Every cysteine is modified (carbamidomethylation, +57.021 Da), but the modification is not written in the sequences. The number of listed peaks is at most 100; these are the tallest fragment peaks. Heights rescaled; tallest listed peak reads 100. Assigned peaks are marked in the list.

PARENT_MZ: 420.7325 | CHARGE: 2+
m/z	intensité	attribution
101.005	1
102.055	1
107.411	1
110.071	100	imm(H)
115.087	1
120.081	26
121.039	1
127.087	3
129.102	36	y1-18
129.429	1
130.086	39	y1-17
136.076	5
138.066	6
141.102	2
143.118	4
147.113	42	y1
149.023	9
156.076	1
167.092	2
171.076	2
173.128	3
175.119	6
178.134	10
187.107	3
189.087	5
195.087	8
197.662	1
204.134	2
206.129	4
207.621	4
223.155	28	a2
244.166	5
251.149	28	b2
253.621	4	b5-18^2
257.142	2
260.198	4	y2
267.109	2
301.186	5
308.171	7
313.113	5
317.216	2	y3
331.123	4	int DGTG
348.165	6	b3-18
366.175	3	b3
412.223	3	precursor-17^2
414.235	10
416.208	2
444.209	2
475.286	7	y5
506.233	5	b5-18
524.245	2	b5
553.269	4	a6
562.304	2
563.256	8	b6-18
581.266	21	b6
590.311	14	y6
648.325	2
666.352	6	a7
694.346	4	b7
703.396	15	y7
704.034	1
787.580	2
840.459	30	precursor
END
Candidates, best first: {"HLDGTGIK": 0.95}
Chemical formula: C36H61N11O12 | Calculated monoisotopic mass: 839.4501 Da | Matched intensity: 72% | Backbone bonds with an ion: 6 of 7 | Precursor neutral mass: 839.450 Da | Order taken from the database: G4-T5

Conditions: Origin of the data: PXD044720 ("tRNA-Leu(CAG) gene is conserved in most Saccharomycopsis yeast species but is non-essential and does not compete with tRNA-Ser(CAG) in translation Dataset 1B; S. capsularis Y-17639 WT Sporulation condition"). Sample: Saccharomycopsis capsularis. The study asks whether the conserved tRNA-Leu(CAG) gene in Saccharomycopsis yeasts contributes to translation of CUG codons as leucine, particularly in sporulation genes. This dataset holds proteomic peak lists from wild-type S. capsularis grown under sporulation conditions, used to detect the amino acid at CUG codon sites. Experimental condition: strain: Y-17639; genotype: wild type; material: cells; medium: YM agar; time: 24 days; condition: sporulation. The protease used was trypsin. The instrument used was Q Exactive. Multiply charged fragments may be listed at their singly charged m/z, since the data were charge-deconvoluted.